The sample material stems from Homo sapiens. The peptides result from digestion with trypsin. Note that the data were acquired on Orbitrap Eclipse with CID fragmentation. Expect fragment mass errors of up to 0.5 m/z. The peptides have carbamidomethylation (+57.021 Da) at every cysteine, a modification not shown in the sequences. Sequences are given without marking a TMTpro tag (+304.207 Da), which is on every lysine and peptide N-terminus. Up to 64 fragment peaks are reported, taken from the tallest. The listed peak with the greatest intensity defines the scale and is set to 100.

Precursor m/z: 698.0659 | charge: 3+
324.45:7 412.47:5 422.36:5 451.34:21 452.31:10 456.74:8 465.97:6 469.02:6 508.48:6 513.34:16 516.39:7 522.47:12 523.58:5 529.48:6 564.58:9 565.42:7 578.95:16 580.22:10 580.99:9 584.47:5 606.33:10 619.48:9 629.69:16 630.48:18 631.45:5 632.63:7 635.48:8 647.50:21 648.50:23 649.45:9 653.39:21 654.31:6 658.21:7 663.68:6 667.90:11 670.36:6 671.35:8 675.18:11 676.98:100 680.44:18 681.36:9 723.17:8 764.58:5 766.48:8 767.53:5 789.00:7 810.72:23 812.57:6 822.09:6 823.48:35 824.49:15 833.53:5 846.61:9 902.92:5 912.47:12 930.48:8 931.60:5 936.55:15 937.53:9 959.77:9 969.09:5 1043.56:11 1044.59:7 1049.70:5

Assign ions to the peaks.
m/z 653.39: y5
m/z 766.48: y6
m/z 823.48: y7
m/z 412.47: y7²⁺
m/z 936.55: y8
m/z 469.02: y8²⁺
m/z 1049.70: y9
m/z 764.58: y13²⁺
m/z 680.44: b3
m/z 930.48: b5
m/z 1043.56: b6
m/z 522.47: b6²⁺
m/z 578.95: b7²⁺
m/z 789.00: b11²⁺
m/z 846.61: b12²⁺
m/z 902.92: b13²⁺
m/z 959.77: b14²⁺
m/z 912.47: b5-H2O
m/z 654.31: y5 13C
m/z 681.36: b3 13C
m/z 767.53: y6 13C
m/z 824.49: y7 13C
m/z 931.60: b5 13C
m/z 937.53: y8 13C
m/z 1044.59: b6 13C

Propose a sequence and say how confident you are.
#1 IM[+15.9949]DYSLLLGIHDIIR (prob. 99%)

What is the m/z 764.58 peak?
Peak m/z 764.58 -> y13²⁺: the last 13 residues (DYSLLLGIHDIIR), charge 2+.

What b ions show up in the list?
b3, b5, b6, b7, b11, b12, b13 and b14.

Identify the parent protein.
Phosphatidylinositol 5-phosphate 4-kinase type-2 gamma (PIP4K2C, Q8TBX8), residues 278 to 292.

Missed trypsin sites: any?
No site was missed.